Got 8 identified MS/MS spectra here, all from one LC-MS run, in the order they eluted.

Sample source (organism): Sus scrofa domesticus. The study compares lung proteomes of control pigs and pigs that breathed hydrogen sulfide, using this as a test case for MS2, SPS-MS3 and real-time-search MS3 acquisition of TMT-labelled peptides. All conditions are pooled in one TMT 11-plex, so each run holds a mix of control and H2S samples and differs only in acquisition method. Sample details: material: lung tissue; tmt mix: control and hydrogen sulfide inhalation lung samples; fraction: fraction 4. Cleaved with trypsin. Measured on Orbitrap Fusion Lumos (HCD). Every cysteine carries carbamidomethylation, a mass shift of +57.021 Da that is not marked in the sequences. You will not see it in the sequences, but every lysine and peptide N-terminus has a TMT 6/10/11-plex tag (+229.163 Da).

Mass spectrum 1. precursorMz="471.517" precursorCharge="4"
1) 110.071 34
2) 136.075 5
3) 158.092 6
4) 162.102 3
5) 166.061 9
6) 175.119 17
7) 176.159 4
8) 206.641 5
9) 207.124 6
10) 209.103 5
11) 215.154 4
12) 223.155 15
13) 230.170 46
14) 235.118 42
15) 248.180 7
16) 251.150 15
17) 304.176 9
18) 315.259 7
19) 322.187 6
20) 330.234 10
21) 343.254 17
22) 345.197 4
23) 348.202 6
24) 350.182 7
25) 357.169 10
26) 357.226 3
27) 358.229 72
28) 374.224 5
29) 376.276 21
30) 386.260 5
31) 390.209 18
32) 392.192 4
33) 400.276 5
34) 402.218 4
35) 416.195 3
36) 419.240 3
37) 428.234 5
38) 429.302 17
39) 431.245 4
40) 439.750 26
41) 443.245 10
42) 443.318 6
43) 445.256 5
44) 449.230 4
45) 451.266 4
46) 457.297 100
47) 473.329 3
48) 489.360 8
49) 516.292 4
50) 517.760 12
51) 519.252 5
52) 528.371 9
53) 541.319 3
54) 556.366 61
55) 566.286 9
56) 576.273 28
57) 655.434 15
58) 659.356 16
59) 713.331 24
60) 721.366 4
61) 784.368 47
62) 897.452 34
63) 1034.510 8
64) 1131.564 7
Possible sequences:
1. QVVVPPHLAHGESGAR (prob. 0.99)
Explained intensity: 76%
Interpreted peaks: 110.071 Imm-H, 158.092 y_1-NH3, 175.119 y_1, 207.124 internal PH-CO, 209.103 internal AH, 223.155 internal HL-CO, 230.170 cleaved tag, 235.118 internal PH, 251.150 internal HL, 322.187 internal HLA, 330.234 a_1, 348.202 internal PHL, 357.169 y_7(2+), 358.229 b_1, 390.209 y_4, 419.240 internal PHLA, 429.302 a_2, 445.256 internal PPHL, 449.230 y_9(2+), 457.297 b_2, 516.292 internal PPHLA, 517.760 y_10(2+), 519.252 y_5, 528.371 a_3, 556.366 b_3, 566.286 y_11(2+), 576.273 y_6, 655.434 b_4, 713.331 y_7, 784.368 y_8, 897.452 y_9, 1034.510 y_10, 1131.564 y_11

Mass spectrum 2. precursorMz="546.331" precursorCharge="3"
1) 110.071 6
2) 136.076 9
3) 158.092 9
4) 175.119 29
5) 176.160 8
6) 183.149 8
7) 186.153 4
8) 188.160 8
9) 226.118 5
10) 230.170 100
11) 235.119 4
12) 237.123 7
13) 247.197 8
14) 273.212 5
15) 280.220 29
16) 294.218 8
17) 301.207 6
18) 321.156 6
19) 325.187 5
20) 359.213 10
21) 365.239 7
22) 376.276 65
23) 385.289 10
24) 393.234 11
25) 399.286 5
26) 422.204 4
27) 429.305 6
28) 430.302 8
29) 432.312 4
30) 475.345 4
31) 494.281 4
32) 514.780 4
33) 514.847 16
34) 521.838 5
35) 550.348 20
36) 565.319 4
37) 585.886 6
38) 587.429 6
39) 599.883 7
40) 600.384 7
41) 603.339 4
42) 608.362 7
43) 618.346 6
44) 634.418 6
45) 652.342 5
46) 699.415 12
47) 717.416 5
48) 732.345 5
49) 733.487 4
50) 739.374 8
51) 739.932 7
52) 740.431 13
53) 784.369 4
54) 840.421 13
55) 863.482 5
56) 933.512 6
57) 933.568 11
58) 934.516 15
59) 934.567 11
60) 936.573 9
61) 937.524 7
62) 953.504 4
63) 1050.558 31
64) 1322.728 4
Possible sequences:
1. KPITSGGVTYR (prob. 0.99)
Explained intensity: 41%
Interpreted peaks: 136.076 Imm-Y, 158.092 y_1-NH3, 175.119 y_1, 230.170 cleaved tag, 294.218 b_1(2+), 321.156 y_2-NH3, 399.286 b_3(2+), 422.204 y_3-NH3, 521.838 b_6(2+), 550.348 b_7(2+), 587.429 b_1, 599.883 b_8(2+), 600.384 b_8(2+)+i, 652.342 y_6, 739.374 y_7, 840.421 y_8, 953.504 y_9, 1050.558 y_10

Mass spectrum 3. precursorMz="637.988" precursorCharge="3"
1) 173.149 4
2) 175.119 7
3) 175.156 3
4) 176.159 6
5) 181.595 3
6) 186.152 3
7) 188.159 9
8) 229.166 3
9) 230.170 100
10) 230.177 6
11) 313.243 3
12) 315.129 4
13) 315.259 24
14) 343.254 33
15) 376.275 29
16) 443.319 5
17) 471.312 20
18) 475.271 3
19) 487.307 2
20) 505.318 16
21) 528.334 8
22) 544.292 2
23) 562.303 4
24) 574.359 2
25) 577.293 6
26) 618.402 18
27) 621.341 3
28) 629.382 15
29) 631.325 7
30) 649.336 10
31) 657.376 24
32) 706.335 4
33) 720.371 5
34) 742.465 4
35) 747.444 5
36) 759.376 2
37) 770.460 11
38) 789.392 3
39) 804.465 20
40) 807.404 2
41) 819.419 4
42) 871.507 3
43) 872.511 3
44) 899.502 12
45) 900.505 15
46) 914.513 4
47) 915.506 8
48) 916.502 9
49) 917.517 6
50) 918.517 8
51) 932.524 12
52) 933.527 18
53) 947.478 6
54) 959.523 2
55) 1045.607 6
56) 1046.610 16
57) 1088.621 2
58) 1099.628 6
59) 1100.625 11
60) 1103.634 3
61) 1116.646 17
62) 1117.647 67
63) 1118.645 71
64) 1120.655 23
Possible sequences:
1. ASSSSASSAGALESSLDR (prob. 0.90)
Explained intensity: 21%
Interpreted peaks: 175.119 y_1, 230.170 cleaved tag, 475.271 b_3, 544.292 b_4-H2O, 562.303 b_4, 577.293 y_5, 621.341 a_5, 631.325 b_5-H2O, 649.336 b_5, 706.335 y_6, 720.371 b_6, 789.392 b_7-H2O, 807.404 b_7, 819.419 y_7, 947.478 y_9

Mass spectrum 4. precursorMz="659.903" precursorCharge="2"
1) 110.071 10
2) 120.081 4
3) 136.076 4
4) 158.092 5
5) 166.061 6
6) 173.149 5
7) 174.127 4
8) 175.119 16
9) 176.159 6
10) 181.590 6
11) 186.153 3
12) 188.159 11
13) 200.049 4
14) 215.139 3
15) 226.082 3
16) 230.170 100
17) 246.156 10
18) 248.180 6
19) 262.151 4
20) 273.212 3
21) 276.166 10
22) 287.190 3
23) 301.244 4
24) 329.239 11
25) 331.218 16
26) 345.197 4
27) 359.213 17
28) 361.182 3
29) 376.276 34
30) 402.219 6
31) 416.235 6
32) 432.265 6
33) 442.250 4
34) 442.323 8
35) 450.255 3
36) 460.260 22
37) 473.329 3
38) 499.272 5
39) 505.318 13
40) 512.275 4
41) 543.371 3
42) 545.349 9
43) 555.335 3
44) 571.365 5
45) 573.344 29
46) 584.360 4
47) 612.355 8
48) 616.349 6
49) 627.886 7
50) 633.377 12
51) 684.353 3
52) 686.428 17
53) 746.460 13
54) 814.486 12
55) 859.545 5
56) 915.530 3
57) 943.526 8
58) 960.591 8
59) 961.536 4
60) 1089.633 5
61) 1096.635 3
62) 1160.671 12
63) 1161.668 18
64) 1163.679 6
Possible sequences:
1. ETLLQEK (prob. 0.99)
Explained intensity: 56%
Interpreted peaks: 230.170 cleaved tag, 331.218 a_1, 359.213 b_1, 376.276 y_1, 432.265 a_2, 442.250 b_2-H2O, 460.260 b_2, 505.318 y_2, 545.349 a_3, 555.335 b_3-H2O, 573.344 b_3, 616.349 y_3-NH3, 633.377 y_3, 686.428 b_4, 746.460 y_4, 814.486 b_5, 859.545 y_5, 915.530 a_6, 943.526 b_6, 960.591 y_6

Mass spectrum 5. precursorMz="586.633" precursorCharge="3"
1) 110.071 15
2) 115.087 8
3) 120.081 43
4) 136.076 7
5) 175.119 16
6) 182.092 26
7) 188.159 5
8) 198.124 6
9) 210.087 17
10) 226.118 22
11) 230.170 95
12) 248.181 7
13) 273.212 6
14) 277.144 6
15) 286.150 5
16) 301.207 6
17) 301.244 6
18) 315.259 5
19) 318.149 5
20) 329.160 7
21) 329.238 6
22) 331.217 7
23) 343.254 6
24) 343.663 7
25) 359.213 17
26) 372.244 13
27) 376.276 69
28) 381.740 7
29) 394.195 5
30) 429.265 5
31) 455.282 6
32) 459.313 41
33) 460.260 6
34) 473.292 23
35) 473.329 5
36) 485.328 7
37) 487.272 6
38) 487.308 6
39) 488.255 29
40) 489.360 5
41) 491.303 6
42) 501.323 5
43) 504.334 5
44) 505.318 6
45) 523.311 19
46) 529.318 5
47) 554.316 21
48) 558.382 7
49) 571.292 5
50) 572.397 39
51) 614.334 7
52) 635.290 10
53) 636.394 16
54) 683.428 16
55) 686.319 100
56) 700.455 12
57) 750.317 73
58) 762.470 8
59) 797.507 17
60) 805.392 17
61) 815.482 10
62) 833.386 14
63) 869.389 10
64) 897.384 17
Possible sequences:
1. EEM(ox)DFPQLM(ox)K (prob. 0.99)
Explained intensity: 62%
Interpreted peaks: 120.081 Imm-F, 230.170 cleaved tag, 331.217 a_1, 359.213 b_1, 376.276 y_1, 459.313 y_2-CH4SO, 460.260 a_2, 488.255 b_2, 523.311 y_2, 571.292 b_3-CH4SO, 572.397 y_3-CH4SO, 635.290 b_3, 636.394 y_3, 686.319 b_4-CH4SO, 700.455 y_4-CH4SO, 750.317 b_4, 797.507 y_5-CH4SO, 833.386 b_5-CH4SO, 869.389 a_5, 897.384 b_5

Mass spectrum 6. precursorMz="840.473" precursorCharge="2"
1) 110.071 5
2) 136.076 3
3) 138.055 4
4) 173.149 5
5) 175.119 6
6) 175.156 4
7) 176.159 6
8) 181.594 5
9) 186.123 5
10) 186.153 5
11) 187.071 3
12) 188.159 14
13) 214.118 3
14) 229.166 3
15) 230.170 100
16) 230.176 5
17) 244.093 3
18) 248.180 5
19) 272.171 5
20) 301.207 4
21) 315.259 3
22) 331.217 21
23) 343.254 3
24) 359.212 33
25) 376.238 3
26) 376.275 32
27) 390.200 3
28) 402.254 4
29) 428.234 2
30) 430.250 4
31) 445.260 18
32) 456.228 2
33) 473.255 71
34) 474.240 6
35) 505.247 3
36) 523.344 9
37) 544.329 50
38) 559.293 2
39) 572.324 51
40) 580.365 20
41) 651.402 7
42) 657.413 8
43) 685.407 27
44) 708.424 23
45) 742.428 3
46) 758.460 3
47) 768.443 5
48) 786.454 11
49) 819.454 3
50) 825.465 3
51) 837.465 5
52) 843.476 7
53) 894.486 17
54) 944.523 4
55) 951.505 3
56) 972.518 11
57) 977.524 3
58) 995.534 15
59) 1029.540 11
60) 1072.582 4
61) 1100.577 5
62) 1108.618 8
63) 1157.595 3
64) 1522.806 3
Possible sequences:
1. ENVLTGEGAGFK (prob. 0.99)
Explained intensity: 84%
Interpreted peaks: 186.123 internal NV-CO, 187.071 internal GE, 214.118 internal NV, 230.170 cleaved tag, 244.093 internal GEG, 331.217 a_1, 359.212 b_1, 376.275 y_1, 445.260 a_2, 456.228 b_2-NH3, 473.255 b_2, 523.344 y_2, 544.329 a_3, 572.324 b_3, 580.365 y_3, 651.402 y_4, 657.413 a_4, 685.407 b_4, 708.424 y_5, 758.460 a_5, 768.443 b_5-H2O, 786.454 b_5, 819.454 y_6-H2O, 825.465 b_6-H2O, 837.465 y_6, 843.476 b_6, 894.486 y_7, 944.523 a_7, 972.518 b_7, 977.524 y_8-H2O, 995.534 y_8, 1029.540 b_8, 1072.582 a_9, 1100.577 b_9, 1108.618 y_9, 1157.595 b_10

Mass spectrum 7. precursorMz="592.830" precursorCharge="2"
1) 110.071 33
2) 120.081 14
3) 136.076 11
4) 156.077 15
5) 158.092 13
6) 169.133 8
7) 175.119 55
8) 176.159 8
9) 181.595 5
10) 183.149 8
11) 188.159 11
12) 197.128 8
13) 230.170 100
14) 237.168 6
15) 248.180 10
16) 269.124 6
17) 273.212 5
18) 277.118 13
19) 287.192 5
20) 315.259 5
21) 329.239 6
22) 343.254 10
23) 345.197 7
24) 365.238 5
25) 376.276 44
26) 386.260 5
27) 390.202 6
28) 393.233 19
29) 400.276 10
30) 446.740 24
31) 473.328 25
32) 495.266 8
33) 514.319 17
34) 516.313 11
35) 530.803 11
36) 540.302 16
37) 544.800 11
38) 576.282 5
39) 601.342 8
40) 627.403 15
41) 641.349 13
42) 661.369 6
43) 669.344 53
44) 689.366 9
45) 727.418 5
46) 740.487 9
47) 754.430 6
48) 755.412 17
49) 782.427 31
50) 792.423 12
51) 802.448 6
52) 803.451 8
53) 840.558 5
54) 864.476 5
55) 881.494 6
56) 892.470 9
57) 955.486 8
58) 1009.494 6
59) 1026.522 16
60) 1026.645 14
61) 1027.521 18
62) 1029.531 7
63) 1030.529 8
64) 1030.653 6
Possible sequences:
1. YFELVER (prob. 0.95)
Explained intensity: 42%
Interpreted peaks: 120.081 Imm-F, 136.076 Imm-Y, 158.092 y_1-NH3, 175.119 y_1, 230.170 cleaved tag, 365.238 a_1, 390.202 internal FEL, 393.233 b_1, 516.313 y_4, 540.302 b_2, 641.349 a_3, 669.344 b_3, 754.430 a_4, 782.427 b_4, 792.423 y_6, 881.494 b_5

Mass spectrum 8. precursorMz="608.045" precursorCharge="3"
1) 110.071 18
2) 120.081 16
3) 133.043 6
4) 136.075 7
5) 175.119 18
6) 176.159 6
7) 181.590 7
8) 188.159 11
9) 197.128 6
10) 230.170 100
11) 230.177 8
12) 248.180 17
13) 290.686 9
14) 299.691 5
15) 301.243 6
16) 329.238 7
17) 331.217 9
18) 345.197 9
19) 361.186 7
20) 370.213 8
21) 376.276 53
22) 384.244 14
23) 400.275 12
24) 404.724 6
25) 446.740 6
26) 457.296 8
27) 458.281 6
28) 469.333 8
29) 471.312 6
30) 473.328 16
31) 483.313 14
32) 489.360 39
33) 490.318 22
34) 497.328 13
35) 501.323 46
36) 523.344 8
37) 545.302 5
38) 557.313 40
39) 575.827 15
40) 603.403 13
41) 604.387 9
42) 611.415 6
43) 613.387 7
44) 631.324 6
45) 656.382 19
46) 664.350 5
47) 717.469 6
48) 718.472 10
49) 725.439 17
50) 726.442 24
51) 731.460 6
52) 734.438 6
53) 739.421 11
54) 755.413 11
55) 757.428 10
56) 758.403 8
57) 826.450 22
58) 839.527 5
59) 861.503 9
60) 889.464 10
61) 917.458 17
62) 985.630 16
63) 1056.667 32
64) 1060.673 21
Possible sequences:
1. VATPPPSVLQLNK (prob. 0.99)
Explained intensity: 33%
Interpreted peaks: 230.170 cleaved tag, 301.243 a_1, 329.238 b_1, 376.276 y_1, 400.275 b_2, 473.328 a_3, 483.313 b_3-H2O, 490.318 y_2, 501.323 b_3, 603.403 y_3, 731.460 y_4, 861.503 b_7-H2O